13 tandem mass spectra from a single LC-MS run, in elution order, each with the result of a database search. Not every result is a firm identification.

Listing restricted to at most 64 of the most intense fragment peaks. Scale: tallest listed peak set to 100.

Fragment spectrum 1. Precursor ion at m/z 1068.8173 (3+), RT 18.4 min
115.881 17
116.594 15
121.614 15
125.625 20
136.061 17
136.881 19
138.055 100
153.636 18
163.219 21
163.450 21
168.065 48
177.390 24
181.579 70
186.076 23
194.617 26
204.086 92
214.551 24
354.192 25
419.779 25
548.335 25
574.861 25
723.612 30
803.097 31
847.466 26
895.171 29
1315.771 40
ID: no reliable match

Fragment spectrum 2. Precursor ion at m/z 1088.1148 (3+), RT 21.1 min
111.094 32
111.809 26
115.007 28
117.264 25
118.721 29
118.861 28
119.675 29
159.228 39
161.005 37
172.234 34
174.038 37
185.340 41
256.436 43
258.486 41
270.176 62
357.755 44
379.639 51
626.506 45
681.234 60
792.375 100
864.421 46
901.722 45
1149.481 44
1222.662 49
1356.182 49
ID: no confident match

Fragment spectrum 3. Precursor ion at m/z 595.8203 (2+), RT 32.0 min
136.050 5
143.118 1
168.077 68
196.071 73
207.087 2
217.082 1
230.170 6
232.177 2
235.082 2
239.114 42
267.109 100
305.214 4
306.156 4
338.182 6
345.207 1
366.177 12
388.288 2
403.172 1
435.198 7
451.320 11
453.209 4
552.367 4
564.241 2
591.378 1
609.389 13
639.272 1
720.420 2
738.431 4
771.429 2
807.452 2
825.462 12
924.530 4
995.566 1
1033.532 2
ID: unknown

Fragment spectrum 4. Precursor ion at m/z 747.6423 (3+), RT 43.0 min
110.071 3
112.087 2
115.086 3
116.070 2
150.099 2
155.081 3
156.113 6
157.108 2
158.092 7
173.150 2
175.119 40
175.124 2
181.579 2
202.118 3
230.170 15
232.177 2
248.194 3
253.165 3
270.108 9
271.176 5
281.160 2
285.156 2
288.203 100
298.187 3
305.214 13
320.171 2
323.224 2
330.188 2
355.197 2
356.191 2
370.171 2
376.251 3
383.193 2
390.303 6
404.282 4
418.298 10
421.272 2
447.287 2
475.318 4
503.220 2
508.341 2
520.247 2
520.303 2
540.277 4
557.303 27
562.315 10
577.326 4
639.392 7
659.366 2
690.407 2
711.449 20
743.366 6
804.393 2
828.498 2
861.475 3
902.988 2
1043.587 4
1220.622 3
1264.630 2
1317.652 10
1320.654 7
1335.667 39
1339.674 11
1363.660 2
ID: no peptide assigned

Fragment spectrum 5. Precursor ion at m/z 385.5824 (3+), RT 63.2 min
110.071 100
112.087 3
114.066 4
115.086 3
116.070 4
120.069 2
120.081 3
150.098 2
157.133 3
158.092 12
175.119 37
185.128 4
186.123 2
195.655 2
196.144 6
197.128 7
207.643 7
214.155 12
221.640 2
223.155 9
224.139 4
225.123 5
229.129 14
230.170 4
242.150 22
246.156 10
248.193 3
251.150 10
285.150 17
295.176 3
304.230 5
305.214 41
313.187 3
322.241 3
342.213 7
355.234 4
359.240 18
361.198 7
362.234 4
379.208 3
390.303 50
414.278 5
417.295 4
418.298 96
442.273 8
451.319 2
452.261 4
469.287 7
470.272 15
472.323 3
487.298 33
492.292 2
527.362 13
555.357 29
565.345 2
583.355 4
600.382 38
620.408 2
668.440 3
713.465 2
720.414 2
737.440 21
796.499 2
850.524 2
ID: (+304.21)-IHLQIAR - 0.45; else (+304.21)-LHIQLAR - 0.45
Assignments (top candidate): 110.071 immonium H | 112.087 immonium R-NH3 | 157.133 IA-CO internal | 158.092 y1-NH3 | 175.119 y1 | 185.128 IA internal | 214.155 LQ-CO internal | 223.155 HL-CO internal | 229.129 y2-NH3 | 242.150 LQ internal | 246.156 y2 | 251.150 HL internal | 305.214 cleaved tag | 313.187 QIA internal | 342.213 y3-NH3 | 355.234 LQI internal | 359.240 y3 | 379.208 HLQ internal | 390.303 a1 | 418.298 b1 | 469.287 y4-H2O | 470.272 y4-NH3 | 487.298 y4 | 492.292 HLQI internal | 527.362 a2 | 555.357 b2 | 583.355 y5-NH3 | 600.382 y5 | 668.440 b3 | 720.414 y6-NH3 | 737.440 y6 | 796.499 b4

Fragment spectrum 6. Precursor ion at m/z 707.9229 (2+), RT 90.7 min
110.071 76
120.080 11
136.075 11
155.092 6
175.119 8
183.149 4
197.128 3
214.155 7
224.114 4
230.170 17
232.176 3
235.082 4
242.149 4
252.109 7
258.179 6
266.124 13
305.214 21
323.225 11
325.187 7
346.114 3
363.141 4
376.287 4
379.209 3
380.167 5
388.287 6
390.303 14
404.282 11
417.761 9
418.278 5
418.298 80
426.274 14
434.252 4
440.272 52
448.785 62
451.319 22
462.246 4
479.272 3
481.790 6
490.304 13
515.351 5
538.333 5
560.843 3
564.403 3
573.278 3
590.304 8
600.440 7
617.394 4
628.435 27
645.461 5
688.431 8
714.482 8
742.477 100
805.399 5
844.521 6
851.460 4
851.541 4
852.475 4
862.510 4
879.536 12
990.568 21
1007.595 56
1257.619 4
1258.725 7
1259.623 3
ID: not identified

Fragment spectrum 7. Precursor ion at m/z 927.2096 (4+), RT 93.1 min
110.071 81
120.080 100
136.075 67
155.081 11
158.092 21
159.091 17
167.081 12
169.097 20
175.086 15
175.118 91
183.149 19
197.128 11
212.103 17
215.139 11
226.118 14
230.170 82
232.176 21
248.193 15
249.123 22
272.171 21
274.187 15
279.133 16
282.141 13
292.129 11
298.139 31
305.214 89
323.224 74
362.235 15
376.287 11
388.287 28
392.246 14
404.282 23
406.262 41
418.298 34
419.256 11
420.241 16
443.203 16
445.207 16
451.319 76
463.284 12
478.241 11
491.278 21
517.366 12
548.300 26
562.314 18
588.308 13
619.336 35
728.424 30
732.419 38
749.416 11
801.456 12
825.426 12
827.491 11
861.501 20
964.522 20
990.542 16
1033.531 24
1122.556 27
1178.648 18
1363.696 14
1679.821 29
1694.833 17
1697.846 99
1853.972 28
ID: unknown

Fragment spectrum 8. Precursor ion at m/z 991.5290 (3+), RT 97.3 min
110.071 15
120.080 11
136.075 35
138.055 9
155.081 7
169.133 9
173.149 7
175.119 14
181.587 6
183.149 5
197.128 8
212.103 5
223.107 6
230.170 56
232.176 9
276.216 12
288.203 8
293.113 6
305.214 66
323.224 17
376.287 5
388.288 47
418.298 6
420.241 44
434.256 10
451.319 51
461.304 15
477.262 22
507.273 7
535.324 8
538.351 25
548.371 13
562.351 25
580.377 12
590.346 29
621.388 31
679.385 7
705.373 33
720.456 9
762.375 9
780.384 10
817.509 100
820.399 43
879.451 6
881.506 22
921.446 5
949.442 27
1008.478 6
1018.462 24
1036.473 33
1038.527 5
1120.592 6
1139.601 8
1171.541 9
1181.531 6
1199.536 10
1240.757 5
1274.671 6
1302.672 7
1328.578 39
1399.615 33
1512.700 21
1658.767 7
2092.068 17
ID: (+304.21)-DGIDDESYEAIFK(+304.21)PVM(+15.99)SK(+304.21) - 0.99
Assignments: 120.080 immonium F | 136.075 immonium Y | 169.133 PV-CO internal | 197.128 PV internal | 293.113 YE internal | 305.214 cleaved tag | 420.241 b1 | 451.319 y1 | 477.262 b2 | 538.351 y2 | 562.351 a3 | 580.377 FK(+304.21) internal | 590.346 b3 | 621.388 y3-CH4SO | 705.373 b4 | 720.456 y4-CH4SO | 817.509 y5-CH4SO | 820.399 b5 | 881.506 y5 | 921.446 a6 | 949.442 b6 | 1008.478 a7 | 1018.462 b7-H2O | 1036.473 b7 | 1171.541 a8 | 1181.531 b8-H2O | 1199.536 b8 | 1328.578 b9 | 1399.615 b10 | 1512.700 b11 | 2092.068 b13

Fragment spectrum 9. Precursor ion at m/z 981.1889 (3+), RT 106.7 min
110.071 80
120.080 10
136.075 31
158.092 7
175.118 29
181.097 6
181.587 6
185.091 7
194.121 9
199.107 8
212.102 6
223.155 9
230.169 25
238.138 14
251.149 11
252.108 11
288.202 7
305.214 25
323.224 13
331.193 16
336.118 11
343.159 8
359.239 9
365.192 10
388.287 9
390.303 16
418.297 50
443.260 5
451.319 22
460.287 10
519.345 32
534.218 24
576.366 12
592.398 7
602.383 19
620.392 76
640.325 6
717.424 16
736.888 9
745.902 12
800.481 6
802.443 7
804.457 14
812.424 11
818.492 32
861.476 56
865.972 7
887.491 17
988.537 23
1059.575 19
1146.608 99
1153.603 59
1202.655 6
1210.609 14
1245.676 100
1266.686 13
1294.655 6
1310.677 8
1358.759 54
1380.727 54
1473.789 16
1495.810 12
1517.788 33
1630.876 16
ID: no confident match

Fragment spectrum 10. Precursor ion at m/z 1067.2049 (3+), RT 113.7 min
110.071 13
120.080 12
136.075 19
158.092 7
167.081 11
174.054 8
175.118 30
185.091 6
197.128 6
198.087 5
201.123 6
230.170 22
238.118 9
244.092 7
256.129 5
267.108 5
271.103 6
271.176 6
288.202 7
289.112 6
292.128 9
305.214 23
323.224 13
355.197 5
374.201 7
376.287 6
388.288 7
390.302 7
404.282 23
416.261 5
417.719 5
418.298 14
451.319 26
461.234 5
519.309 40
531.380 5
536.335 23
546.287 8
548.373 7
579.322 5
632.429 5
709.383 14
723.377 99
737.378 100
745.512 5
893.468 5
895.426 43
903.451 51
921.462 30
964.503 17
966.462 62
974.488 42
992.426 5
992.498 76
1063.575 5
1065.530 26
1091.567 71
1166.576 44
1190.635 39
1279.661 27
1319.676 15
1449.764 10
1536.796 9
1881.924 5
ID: no confident match

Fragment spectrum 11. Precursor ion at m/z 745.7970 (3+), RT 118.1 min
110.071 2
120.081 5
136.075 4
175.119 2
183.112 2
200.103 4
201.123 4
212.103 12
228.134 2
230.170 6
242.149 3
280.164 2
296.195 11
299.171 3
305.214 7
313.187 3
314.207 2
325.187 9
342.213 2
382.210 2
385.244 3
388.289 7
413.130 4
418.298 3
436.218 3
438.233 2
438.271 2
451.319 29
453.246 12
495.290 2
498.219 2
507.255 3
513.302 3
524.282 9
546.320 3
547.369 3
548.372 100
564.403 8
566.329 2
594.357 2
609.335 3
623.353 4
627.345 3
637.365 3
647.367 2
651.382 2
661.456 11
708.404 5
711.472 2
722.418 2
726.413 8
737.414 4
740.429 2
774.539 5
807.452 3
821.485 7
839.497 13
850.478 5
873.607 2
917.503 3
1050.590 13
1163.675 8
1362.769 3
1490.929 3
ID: no peptide assigned

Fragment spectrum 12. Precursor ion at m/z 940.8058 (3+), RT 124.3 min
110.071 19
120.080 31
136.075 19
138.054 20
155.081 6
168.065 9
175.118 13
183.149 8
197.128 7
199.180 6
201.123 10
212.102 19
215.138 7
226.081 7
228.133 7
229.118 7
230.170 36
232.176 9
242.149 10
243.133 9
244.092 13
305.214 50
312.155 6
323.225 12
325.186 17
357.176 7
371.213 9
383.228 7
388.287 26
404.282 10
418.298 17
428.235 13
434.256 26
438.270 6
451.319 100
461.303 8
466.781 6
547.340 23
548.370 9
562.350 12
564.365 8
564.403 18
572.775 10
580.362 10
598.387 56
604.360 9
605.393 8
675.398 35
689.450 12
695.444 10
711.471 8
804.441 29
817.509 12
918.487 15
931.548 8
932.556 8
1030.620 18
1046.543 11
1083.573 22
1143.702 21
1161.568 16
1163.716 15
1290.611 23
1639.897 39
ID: (+304.21)-ELQENQDEIENMMNSIFK(+304.21) - 0.65; else (+304.21)-ELQENQDEIENM(+15.99)MNAIFK(+304.21) - 0.30
Assignments (top candidate): 120.080 immonium F | 305.214 cleaved tag | 357.176 IEN internal | 434.256 b1 | 451.319 y1 | 547.340 b2 | 598.387 y2 | 675.398 b3 | 711.471 y3 | 804.441 b4 | 918.487 b5 | 1046.543 b6 | 1161.568 b7 | 1290.611 b8

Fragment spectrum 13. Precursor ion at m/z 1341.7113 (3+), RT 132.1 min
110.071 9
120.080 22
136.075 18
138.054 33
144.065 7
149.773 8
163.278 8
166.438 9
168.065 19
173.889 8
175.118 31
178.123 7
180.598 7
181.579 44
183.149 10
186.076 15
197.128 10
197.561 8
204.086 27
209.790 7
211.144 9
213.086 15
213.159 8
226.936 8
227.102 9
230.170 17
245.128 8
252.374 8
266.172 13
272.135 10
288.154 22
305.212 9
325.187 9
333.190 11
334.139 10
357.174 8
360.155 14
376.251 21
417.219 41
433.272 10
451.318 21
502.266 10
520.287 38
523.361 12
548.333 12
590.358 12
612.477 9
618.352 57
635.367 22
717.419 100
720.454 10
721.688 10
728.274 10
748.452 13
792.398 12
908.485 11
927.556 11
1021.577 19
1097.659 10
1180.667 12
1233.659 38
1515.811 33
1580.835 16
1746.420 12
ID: (+304.21)-QGGAVPIGIGIGNADISEM(+15.99)QTISFIPDFAVAIPTFR - 0.90
Assignments: 120.080 immonium F | 175.118 y1 | 305.212 cleaved tag | 325.187 GAVP internal | 334.139 DFA internal | 360.155 PDF internal | 433.272 b1 | 520.287 y4 | 590.358 a4 | 618.352 b4 | 717.419 b5 | 927.556 b7 | 1021.577 y9 | 1097.659 b9 | 1233.659 y11 | 1580.835 y14

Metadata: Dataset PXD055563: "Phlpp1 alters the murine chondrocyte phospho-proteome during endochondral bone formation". Species of origin: Mus musculus. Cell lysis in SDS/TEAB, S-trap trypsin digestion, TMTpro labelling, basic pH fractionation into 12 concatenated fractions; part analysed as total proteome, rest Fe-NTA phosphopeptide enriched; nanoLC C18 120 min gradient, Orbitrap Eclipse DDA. Proteolytic enzyme: trypsin.